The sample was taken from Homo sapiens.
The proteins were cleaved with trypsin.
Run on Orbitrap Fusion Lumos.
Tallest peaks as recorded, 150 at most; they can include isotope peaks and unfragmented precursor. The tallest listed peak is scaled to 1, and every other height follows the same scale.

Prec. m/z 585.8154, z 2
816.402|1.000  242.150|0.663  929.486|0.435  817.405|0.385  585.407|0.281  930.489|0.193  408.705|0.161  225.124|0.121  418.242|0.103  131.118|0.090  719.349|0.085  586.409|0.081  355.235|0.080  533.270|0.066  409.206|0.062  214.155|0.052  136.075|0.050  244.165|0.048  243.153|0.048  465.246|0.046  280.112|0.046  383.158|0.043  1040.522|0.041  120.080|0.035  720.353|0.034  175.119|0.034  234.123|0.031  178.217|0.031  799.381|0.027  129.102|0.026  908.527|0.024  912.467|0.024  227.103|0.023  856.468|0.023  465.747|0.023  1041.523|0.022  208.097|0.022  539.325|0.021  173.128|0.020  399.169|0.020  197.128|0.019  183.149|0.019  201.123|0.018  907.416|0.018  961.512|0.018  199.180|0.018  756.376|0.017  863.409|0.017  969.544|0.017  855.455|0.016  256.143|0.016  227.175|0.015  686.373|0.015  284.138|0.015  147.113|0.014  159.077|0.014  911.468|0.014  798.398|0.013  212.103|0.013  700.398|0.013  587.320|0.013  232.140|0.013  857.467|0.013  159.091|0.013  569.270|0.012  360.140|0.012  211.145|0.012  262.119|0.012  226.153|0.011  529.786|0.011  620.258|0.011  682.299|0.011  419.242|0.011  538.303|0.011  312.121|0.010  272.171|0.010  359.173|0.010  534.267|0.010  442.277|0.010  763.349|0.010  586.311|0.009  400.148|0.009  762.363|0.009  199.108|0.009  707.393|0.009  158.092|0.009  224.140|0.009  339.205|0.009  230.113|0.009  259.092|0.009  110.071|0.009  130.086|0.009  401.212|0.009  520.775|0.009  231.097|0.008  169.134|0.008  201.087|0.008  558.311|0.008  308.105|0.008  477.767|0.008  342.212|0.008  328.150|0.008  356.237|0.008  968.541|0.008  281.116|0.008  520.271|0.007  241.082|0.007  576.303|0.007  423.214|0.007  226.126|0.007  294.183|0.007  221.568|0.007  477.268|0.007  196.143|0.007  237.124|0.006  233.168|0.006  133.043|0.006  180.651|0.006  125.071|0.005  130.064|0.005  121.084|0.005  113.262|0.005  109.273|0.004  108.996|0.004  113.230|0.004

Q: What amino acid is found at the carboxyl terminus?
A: R (arginine).

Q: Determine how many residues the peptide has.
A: A total of 10 residues.

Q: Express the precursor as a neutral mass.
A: It comes to 1169.616 Da, via (m/z − 1.00728) × 2.

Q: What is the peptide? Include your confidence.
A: IQLPWDSVGR
Confidence: high
Other possibilities: n/a

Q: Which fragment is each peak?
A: y1-NH3 (158.092); imm W (159.091); y1 (175.119); int LP-CO (183.149); int LP (211.145); a2 (214.155); b2-H2O (224.140); b2-NH3 (225.124); b2-NH3 iso1 (226.126); y2 (232.140); b2 (242.150); b2 iso1 (243.153); int PW-CO (256.143); int PW (284.138); int QLP (339.205); b3 (355.235); b3 iso1 (356.237); int PWD (399.169); y4-NH3 (401.212); y7^2 (408.705); y7^2 iso1 (409.206); y4 (418.242); y4 iso1 (419.242); y8^2 (465.246); y8^2 iso1 (465.747); y9-H2O^2 (520.271); y9-H2O^2 iso1 (520.775); y5 (533.270); y6 (719.349); y6 iso1 (720.353); y7-H2O (798.398); y7-NH3 (799.381); y7 (816.402); y7 iso1 (817.405); y8-H2O (911.468); y8-NH3 (912.467); y8 (929.486); y8 iso1 (930.489); y9-NH3 (1040.522); y9-NH3 iso1 (1041.523)

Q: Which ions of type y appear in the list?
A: y1, y2, y4, y5, y6, y7 and y8.

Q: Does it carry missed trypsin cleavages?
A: Missed sites: 0.

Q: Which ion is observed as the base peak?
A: The peak at m/z 816.402 is the ion y7, which here means the last 7 residues (PWDSVGR), charge 1+.